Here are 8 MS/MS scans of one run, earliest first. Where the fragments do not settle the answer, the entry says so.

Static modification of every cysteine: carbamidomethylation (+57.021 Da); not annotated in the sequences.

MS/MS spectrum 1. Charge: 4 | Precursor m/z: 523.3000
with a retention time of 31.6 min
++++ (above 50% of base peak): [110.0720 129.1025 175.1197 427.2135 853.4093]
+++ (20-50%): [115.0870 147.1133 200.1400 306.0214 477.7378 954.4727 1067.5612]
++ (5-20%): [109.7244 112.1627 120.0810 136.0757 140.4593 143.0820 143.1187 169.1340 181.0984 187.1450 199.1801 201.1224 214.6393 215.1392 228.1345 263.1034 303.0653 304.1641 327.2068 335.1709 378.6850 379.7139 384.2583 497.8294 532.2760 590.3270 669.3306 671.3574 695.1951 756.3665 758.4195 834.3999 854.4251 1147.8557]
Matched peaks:
175.12	y1
304.16	y2
532.28	y4
669.33	y5
335.17	y5 2+
756.37	y6
378.69	y6 2+
853.41	y7
427.21	y7 2+
954.47	y8
477.74	y8 2+
1067.56	y9
143.08	b2
115.09	a2
187.15	int. IT-CO
200.14	int. NI-CO
215.14	int. IT
228.13	int. NI
327.21	int. VNI
110.07	immonium H
Top hit: AATKKPVVNIITPSHVEER via the M+1 peak
Confidence in the match: fairly high
Other possibilities: AATKKPVVN(+0.98)IITPSHVEER - very low

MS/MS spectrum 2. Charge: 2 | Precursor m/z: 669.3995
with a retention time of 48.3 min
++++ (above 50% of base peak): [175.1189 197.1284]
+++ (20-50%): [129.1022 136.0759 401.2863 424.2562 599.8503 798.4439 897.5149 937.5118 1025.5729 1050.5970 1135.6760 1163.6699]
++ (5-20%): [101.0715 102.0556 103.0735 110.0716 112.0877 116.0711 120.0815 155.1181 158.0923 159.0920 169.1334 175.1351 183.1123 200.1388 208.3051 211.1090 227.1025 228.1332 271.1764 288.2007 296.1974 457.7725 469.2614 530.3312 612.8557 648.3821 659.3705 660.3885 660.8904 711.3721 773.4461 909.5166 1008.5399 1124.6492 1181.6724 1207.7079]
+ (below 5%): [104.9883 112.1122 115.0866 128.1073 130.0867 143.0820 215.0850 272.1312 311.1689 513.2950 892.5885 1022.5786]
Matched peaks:
175.12	y1
288.20	y2
401.29	y3
530.33	y4
659.37	y5
457.77	y7 2+
599.85	y10 2+
197.13	b2
296.20	b3
424.26	b4
937.51	b8
469.26	b8 2+
1050.60	b9
1163.67	b10
158.09	y1-NH3
271.18	y2-NH3
798.44	y6-NH3
897.51	y7-NH3
1025.57	y8-NH3
1124.65	y9-NH3
1181.67	y10-NH3
112.11	a1
169.13	a2
909.52	a8
660.39	precursor-H2O 2+
660.89	precursor-NH3 2+
200.14	int. VQ-CO
228.13	int. VQ
101.07	immonium Q
102.06	immonium E
112.09	immonium R-NH3
Top hit: (+26.02)-LGVQVREELLR
Confidence in the match: fairly high
Other possibilities: nothing close

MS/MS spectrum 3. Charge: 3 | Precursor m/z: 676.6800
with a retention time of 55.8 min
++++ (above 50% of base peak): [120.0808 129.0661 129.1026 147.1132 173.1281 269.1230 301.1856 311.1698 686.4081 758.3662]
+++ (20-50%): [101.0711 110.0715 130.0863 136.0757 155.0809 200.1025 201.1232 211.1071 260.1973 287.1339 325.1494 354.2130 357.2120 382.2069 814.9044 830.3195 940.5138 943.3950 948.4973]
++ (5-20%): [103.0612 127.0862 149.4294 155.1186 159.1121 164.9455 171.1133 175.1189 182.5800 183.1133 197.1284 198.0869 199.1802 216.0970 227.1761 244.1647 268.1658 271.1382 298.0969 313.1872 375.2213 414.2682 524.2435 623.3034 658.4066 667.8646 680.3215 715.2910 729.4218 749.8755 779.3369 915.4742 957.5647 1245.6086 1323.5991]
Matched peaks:
147.11	y1
260.20	y2
375.22	y3
686.41	y6
948.50	y8
1245.61	y10
623.30	y10 2+
680.32	y11 2+
758.37	y13 2+
814.90	y14 2+
129.07	b2
200.10	b3
287.13	b4
129.10	y1-H2O
130.09	y1-NH3
357.21	y3-H2O
269.12	b4-H2O
382.21	b5-H2O
101.07	a2
171.11	int. IG
173.13	int. SI-CO
183.11	int. SI-H2O
198.09	int. GAS-H2O
199.18	int. II-CO
201.12	int. SI
216.10	int. GAS
227.18	int. II
271.14	int. GVN
298.10	int. CH
110.07	immonium H
120.08	immonium F
Top hit: AGASIIGVNCHFDPTIS(+27.99)LK
Confidence in the match: fairly high
Other possibilities: nothing close

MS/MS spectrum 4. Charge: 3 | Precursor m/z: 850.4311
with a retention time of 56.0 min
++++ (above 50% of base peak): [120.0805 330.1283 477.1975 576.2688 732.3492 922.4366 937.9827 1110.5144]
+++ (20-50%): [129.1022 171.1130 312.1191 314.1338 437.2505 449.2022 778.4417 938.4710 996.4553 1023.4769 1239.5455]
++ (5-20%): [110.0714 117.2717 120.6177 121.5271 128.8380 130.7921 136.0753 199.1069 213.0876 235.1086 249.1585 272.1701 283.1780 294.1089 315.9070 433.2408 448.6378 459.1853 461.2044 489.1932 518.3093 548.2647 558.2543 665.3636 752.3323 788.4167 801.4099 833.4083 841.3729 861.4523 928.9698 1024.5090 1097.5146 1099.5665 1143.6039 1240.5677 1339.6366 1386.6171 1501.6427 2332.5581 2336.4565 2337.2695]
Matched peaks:
433.24	y4
548.26	y5
732.35	y7
833.41	y8
996.46	y9
1097.51	y10
1339.64	y12
937.98	y18 2+
330.13	b3
477.20	b4
576.27	b5
129.10	y1-H2O
928.97	y18-H2O 2+
312.12	b3-H2O
459.19	b4-H2O
558.25	b5-H2O
449.20	a4
171.11	int. TP-CO
199.11	int. TP
283.18	int. PGK
437.25	int. PGPGK
120.08	immonium F
136.08	immonium Y
Top hit: (+42.01)-ATDFVVPGPGKVEITYTPSDGTQK
Confidence in the match: very low
Other possibilities: nothing close

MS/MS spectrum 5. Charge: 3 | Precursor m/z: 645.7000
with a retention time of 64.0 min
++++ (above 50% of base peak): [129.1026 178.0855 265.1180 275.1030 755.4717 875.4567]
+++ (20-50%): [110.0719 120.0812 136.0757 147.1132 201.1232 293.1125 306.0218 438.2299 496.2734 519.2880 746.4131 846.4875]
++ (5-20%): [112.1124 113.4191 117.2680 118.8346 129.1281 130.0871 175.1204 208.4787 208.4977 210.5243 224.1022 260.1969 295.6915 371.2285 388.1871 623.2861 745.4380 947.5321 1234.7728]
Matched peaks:
147.11	y1
260.20	y2
745.44	y6
846.49	y7
947.53	y8
519.29	b4
746.41	b6
875.46	b7
438.23	b7 2+
129.10	y1-H2O
130.09	y1-NH3
112.11	a1
371.23	int. EKI
110.07	immonium H
Top hit: (+26.02)-LLHEVQELTTEVEKIK
Confidence in the match: medium
Other possibilities: nothing close

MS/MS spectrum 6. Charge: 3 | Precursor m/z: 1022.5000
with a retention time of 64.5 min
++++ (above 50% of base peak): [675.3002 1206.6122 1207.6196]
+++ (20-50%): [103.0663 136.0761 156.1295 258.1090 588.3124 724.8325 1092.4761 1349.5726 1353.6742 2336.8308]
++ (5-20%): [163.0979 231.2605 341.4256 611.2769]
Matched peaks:
588.31	y5
1206.61	y11
1353.67	y12
1092.48	b9
1349.57	b11
675.30	b11 2+
724.83	b12 2+
136.08	immonium Y
1207.62	y11 M+1
Top hit: NSDRLYDEVQEVVYFPAVVHDNLGER via the M+2 peak
Confidence in the match: low
Other possibilities: nothing close

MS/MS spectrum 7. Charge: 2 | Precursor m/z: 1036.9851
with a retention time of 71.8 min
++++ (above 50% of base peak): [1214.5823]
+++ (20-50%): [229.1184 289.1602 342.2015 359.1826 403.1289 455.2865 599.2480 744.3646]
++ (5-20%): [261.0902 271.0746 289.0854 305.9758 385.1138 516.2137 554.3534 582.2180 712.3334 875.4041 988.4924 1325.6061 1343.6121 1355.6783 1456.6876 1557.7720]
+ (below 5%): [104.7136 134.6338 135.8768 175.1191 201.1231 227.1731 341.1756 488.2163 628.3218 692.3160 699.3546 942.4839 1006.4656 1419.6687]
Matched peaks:
175.12	y1
289.16	y2
744.36	y7
875.40	y8
988.49	y9
1214.58	y11
1343.61	y12
1557.77	y14
289.09	b2
403.13	b3
516.21	b4
488.22	y4-NH3
1325.61	y12-H2O
271.07	b2-H2O
385.11	b3-H2O
599.25	b5-H2O
712.33	b6-H2O
261.09	a2
Top hit: (+42.01)-DMNLTLEPEIMPAATDNR
Confidence in the match: fairly high
Other possibilities: nothing close

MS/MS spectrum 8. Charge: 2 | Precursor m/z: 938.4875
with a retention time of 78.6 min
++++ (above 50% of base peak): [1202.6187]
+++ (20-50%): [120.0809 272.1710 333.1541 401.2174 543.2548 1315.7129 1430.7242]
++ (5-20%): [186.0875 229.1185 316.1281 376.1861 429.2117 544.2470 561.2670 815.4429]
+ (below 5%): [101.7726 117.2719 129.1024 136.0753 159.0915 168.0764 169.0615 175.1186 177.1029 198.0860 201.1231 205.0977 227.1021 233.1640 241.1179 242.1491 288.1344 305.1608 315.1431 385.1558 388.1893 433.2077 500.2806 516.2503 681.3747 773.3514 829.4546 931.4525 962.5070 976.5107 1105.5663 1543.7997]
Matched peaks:
175.12	y1
272.17	y2
401.22	y3
815.44	y7
962.51	y8
1105.57	y9
1202.62	y10
1315.71	y11
1430.72	y12
1543.80	y13
186.09	b2
333.15	b3
561.27	b5
168.08	b2-H2O
169.06	b2-NH3
315.14	b3-H2O
316.13	b3-NH3
429.21	b4-NH3
543.25	b5-H2O
544.25	b5-NH3
305.16	a3
177.10	int. GF-CO
201.12	int. ID-CO
205.10	int. GF
227.10	int. EP
229.12	int. ID
241.12	int. PE(+14.02)
376.19	int. FID
388.19	int. PE(+14.02)F
433.21	int. GFID
120.08	immonium F
Top hit: QGFIDLPE(+14.02)FPFGLEPR
Confidence in the match: fairly high
Other possibilities: nothing close

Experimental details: The sample was prepared from Homo sapiens. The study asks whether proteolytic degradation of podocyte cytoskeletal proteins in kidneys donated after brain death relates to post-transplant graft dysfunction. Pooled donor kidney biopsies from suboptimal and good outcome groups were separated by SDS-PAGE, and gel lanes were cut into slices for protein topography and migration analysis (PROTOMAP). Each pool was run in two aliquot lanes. Sample details: run type: fraction series; material: kidney cortex biopsy, pooled; fraction: gel slice 14. Protein cleavage by trypsin. The mass spectrometer was Q Exactive HF.